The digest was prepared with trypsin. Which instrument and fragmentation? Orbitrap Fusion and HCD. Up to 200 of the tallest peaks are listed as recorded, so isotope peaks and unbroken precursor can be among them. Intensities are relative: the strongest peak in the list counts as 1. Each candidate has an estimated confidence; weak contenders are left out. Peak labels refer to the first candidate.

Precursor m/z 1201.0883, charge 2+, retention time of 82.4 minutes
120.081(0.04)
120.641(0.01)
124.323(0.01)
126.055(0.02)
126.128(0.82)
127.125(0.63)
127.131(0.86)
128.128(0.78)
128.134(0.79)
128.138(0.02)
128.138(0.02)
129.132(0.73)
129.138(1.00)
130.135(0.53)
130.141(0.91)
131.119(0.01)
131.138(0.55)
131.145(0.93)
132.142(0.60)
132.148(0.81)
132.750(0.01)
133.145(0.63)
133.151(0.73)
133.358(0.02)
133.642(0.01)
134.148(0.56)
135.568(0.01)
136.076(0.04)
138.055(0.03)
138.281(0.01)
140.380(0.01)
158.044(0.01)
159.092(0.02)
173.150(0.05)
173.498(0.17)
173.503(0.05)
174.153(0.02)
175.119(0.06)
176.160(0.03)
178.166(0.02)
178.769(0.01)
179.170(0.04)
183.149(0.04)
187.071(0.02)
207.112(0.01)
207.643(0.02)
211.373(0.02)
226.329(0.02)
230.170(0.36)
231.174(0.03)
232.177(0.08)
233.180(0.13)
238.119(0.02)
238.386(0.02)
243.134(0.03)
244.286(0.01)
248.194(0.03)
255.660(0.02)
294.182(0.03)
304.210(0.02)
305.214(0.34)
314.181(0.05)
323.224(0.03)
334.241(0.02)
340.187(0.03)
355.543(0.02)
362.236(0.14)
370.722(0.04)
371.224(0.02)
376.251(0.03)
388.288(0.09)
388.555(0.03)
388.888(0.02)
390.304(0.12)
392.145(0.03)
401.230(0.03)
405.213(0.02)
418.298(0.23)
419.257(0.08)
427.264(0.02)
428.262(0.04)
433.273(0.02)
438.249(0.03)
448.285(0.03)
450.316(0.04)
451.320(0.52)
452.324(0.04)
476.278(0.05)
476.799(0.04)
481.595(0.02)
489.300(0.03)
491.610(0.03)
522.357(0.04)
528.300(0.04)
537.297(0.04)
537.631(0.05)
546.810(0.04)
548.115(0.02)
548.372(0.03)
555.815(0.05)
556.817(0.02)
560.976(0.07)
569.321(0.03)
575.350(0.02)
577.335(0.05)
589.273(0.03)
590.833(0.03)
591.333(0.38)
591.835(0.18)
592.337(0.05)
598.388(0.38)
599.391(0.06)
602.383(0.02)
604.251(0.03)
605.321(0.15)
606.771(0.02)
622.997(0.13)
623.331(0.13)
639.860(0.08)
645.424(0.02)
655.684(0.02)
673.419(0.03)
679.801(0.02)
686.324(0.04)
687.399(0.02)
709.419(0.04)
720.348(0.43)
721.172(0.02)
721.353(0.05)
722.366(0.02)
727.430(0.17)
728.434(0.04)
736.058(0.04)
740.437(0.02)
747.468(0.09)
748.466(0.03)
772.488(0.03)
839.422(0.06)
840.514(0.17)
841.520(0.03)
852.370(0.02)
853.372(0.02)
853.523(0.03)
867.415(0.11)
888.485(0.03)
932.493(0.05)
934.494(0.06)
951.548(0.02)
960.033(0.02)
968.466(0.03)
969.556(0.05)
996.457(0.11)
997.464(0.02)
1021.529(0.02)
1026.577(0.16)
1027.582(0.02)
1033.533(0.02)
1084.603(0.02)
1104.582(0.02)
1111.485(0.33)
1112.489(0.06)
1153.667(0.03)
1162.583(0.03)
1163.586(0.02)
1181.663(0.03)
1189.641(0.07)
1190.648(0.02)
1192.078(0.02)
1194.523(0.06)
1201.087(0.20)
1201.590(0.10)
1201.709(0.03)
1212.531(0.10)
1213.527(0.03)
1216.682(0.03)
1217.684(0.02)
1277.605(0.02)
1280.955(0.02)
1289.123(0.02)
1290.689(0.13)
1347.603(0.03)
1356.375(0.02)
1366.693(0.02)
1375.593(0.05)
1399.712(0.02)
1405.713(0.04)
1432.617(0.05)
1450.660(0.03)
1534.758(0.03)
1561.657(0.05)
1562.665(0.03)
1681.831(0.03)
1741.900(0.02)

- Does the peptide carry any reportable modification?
  Yes. To report: a TMTpro tag on the N-terminus and a TMTpro tag on K16.

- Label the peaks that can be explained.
  451.320 y1
598.388 y2
727.430 y3
840.514 y4
969.556 y5
1026.577 y6
1189.641 y7
1290.689 y8
1405.713 y9
1534.758 y10
1681.831 y11
362.236 b1
419.257 b2
476.278 b3
605.321 b4
720.348 b5
867.415 b6
996.457 b7
1111.485 b8
1212.531 b9
1375.593 b10
1432.617 b11
1561.657 b12
709.419 y3-18
951.548 y5-18
1194.523 b9-18
334.241 a1
448.285 a3
839.422 a6
968.466 a7
1347.603 a10
1192.078 p-18^2+
1201.087 p^2+
187.071 GE internal
243.134 EL internal
392.145 EDF internal
120.081 immonium F
136.076 immonium Y
305.214 tag ion
126.128 tag reporter
127.125 tag reporter
127.131 tag reporter
128.128 tag reporter
128.134 tag reporter
128.138 tag reporter
128.138 tag reporter
129.132 tag reporter
129.138 tag reporter
130.135 tag reporter
130.141 tag reporter
131.138 tag reporter
131.145 tag reporter
132.142 tag reporter
132.148 tag reporter
133.145 tag reporter
133.151 tag reporter
134.148 tag reporter
452.324 y1 isotope
599.391 y2 isotope
721.353 b5 isotope
728.434 y3 isotope
841.520 y4 isotope
997.464 b7 isotope
1027.582 y6 isotope
1112.489 b8 isotope
1190.648 y7 isotope
1201.590 p^2+ isotope
1213.527 b9 isotope
1562.665 b12 isotope

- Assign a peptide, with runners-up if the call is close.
  - (tmtpro)-GGGEDFEDTYGELEFK(tmtpro) [0.99]

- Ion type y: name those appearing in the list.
  y1, y2, y3, y4, y5, y6, y7, y8, y9, y10 and y11.

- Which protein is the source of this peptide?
  Sodium/calcium exchanger 3 (Slc8a3, P70549), residues 575 to 590.

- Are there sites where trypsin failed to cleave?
  No, none.

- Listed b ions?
  b1, b2, b3, b4, b5, b6, b7, b8, b9, b10, b11 and b12.